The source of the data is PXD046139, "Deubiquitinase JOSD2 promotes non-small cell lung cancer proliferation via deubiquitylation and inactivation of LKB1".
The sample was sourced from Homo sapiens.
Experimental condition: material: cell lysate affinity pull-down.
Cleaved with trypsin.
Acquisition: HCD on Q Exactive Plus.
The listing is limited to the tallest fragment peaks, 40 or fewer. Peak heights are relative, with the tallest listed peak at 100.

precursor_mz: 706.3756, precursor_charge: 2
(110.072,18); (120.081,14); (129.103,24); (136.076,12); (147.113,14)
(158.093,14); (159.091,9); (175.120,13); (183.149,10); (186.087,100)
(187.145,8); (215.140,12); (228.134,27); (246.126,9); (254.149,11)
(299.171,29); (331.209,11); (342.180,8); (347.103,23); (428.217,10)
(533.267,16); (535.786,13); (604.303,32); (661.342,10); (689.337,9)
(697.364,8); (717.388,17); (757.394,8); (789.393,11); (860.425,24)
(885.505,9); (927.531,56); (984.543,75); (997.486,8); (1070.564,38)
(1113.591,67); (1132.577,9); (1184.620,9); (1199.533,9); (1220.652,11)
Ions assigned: y1 at 175.120, y3 at 331.209, y5 at 533.267, y6 at 604.303, y7 at 717.388, y9 at 927.531, y10 at 984.543, y11 at 1113.591, b2 at 186.087, b3 at 299.171, b4 at 428.217, a2 at 158.093
Call: (cam)-AGIEGPLLASDVGR [about even, 40%]
Observed mass: 1410.737 Da